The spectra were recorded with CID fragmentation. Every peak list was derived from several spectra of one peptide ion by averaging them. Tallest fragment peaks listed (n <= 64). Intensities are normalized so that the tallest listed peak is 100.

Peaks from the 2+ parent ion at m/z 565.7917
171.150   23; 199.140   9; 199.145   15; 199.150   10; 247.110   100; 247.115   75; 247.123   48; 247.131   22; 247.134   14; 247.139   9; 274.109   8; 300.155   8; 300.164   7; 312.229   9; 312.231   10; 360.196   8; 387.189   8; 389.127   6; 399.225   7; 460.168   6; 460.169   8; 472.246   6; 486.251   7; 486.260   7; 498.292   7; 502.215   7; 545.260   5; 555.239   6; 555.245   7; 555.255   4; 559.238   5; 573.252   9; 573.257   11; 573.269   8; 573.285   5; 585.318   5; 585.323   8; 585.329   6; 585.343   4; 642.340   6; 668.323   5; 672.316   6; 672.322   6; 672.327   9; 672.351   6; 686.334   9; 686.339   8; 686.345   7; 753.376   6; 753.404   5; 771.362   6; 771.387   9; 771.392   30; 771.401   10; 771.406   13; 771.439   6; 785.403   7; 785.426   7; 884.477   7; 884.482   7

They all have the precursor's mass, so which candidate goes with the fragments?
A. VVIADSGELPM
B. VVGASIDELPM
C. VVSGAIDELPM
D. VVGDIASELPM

It is A, VVIADSGELPM. Match counts for b and y ions: 9 for A, 6 for B, 6 for C and 6 for D.

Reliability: 0.99
Labelled peaks: 247.110 y2 | 171.150 a2 | 199.145 b2 | 771.387 b8 | 312.229 b3 | 360.196 y3 | 300.155 internal-IAD | 387.189 internal-IADS | 585.323 b6 | 884.477 b9 | 498.292 b5 | 399.225 internal-VIAD | 753.376 b8-18 | 642.340 b7 | 389.127 internal-DSGE